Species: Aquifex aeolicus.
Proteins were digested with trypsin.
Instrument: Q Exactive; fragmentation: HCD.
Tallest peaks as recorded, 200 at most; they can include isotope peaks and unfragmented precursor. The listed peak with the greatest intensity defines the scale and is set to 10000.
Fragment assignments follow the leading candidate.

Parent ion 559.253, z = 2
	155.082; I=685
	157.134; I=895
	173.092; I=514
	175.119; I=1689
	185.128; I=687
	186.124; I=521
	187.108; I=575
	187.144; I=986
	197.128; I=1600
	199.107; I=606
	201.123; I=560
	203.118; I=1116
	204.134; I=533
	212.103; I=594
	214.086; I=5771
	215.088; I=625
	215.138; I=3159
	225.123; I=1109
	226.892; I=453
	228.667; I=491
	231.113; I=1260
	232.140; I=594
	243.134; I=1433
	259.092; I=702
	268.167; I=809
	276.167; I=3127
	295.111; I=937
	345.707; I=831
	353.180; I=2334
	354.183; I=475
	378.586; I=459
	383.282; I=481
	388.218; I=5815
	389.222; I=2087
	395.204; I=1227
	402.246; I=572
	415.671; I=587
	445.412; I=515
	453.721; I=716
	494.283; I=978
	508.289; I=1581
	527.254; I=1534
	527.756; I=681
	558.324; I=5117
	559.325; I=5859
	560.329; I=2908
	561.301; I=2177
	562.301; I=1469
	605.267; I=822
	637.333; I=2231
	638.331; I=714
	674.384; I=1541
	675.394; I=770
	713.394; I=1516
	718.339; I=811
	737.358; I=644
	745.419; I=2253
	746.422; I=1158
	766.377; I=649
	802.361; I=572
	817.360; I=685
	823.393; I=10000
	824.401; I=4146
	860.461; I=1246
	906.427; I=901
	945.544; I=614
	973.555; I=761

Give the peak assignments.
175.119 -> y1 | 231.113 -> b2-CH4SO | 232.140 -> y2 | 295.111 -> b2 | 395.204 -> y3 | 508.289 -> y4 | 527.254 -> parent-CH4SO^2 | 527.756 -> parent-CH4SO^2 isotope | 637.333 -> y5 | 638.331 -> y5 isotope | 766.377 -> y6 | 823.393 -> y7 | 824.401 -> y7 isotope | 906.427 -> y8-CH4SO

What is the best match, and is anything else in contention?
- FM(ox)GEELYGR, probability 99%

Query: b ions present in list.
b2.